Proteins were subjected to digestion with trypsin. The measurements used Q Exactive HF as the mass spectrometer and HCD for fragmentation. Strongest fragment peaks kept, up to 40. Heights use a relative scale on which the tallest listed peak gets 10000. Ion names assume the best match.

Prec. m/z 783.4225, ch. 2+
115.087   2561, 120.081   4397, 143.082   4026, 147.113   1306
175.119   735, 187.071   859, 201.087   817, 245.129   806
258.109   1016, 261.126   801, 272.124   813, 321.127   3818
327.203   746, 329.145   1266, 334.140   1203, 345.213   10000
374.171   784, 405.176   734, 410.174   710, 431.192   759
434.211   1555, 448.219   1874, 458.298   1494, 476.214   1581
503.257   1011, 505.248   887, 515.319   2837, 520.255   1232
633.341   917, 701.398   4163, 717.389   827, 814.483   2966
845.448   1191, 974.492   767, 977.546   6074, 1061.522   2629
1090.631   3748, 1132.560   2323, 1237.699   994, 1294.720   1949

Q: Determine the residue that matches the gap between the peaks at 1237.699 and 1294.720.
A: The observed gap, 57.021, agrees with the residue mass of glycine (G), 57.021.

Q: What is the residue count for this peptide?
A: It has 14 residues.

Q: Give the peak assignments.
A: y1 +K = 147.11 | y3 +PT = 345.21 | y4 +L = 458.30 | y5 +G = 515.32 | y6 +W = 701.40 | y7 +I = 814.48 | y8 +Y = 977.55 | y9 +I = 1090.63 | y10 +F = 1237.70 | y11 +G = 1294.72 | b2 +AA = 143.08 | b3 +E = 272.12 | b4 +G = 329.15 | b5 +F = 476.21 | y3-H2O = 327.20 | a2 = 115.09 | a5 = 448.22 | EG internal = 187.07 | AE internal = 201.09 | AEG internal = 258.11 | EGF internal = 334.14 | AEGF internal = 405.18 | YIWG internal = 520.26 | imm(F) = 120.08

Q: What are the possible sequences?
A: AAEGFIYIWGLPTK (99%)

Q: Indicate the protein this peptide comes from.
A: Argininosuccinate synthase (argG, P77973), residues 379 to 392.